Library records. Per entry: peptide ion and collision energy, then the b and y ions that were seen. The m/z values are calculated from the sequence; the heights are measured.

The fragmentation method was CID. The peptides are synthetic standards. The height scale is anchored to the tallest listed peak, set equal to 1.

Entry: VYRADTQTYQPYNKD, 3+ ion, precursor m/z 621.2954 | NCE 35
262.140 / 0.08 (y2+) | 263.139 / 0.03 (b2+) |
318.653 / 0.18 (y5++) | 376.183 / 0.07 (y3+) |
382.682 / 0.06 (y6++) | 417.709 / 0.06 (b7++) |
419.240 / 0.03 (b3+) | 464.214 / 0.07 (y7++) |
468.233 / 0.13 (b8++) | 490.277 / 0.03 (b4+) |
514.738 / 0.09 (y8++) | 539.246 / 0.10 (y4+) |
549.764 / 0.33 (b9++) | 605.304 / 0.63 (b5+) |
613.794 / 0.52 (b10++) | 636.299 / 1.00 (y5+) |
662.320 / 0.06 (b11++) | 686.804 / 0.03 (y11++) |
706.352 / 0.04 (b6+) | 722.323 / 0.02 (y12++) |
743.852 / 0.14 (b12++) | 764.357 / 0.29 (y6+) |
800.374 / 0.04 (y13++) | 800.873 / 0.30 (b13++) |
834.410 / 0.12 (b7+) | 864.921 / 0.10 (b14++) |
881.905 / 0.02 (y14++) | 927.421 / 0.10 (y7+) |
935.458 / 0.14 (b8+) | 1028.468 / 0.06 (y8+) |
1098.521 / 0.09 (b9+) | 1226.580 / 0.07 (b10+)

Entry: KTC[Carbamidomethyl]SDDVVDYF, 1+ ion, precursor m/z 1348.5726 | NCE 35
543.245 / 0.04 (y4+) | 592.240 / 0.29 (b5+) |
642.313 / 0.04 (y5+) | 707.266 / 0.37 (b6+) |
806.335 / 0.33 (b7+) | 905.403 / 0.49 (b8+) |
959.399 / 0.02 (y8+) | 1020.430 / 1.00 (b9+) |
1183.494 / 0.33 (b10+)

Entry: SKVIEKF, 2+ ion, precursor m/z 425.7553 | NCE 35
166.086 / 0.15 (y1+) | 216.134 / 0.42 (b2+) |
268.658 / 0.01 (y4++) | 279.168 / 0.01 (b5++) |
294.181 / 0.17 (y2+) | 315.203 / 0.22 (b3+) |
318.192 / 0.01 (y5++) | 343.216 / 0.04 (b6++) |
382.239 / 0.12 (y6++) | 536.308 / 0.45 (y4+) |
557.329 / 0.16 (b5+) | 635.376 / 1.00 (y5+) |
685.424 / 0.26 (b6+)